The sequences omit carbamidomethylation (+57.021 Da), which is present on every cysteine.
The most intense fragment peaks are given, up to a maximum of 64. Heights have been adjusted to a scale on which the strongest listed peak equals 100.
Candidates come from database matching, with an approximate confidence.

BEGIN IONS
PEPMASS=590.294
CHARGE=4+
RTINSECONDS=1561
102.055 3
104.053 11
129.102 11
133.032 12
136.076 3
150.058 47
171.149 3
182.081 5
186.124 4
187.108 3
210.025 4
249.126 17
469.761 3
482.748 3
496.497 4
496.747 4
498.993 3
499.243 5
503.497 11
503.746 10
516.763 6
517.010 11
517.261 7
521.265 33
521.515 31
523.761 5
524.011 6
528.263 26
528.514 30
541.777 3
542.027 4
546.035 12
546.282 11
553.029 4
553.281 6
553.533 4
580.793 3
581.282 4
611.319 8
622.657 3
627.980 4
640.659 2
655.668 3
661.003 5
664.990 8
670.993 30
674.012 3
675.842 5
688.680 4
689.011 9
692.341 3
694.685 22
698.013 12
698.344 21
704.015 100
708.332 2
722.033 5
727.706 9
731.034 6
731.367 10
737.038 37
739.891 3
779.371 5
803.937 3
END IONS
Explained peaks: y_1 +M = 150.06, y_2 +V = 249.13, b_8++ = 469.76, b_11++ +GPE = 611.32, b_12++ +E = 675.84, b_13++ +K = 739.89, b_14++ +K = 803.94, b_16+++ +DC = 627.98, b_17+++ +E = 670.99, b_18+++ +V = 704.02, b_19+++ +V = 737.04, a_1 = 102.06, KG internal = 186.12, M immonium = 104.05
Putative peptide: EDRVRGPKGPEEKKDCEVVM
ID confidence: fairly high
Modifications: only the fixed ones | Theoretical neutral mass: 2357.1468 Da | Intensity explained: 39% | Organism: Homo sapiens | Precursor neutral mass: 2357.147 Da | Termini: one end was not made by the enzyme | Residues whose order the peaks leave open: E1-K8, G9-E11, D15-C16

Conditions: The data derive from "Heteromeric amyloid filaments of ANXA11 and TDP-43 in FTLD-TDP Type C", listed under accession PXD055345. Material from Homo sapiens was analysed. Sarkosyl-insoluble filaments were extracted from cortex of individuals with FTLD-TDP Type C and analysed by chymotryptic peptide mass spectrometry. The aim was to identify the proteins that make up the filaments, including ANXA11 together with TDP-43. Runs are STAGE-tip peptide fractions from two individuals. Sample details: material: prefrontal cortex, sarkosyl-insoluble filament extract; clinical group: FTLD-TDP type C; extract: sarkosyl-insoluble, chymotrypsin digest; fraction: 1. Peptides were generated by digestion with chymotrypsin. For these measurements the instrument was Q Exactive Plus and fragmentation was done by HCD.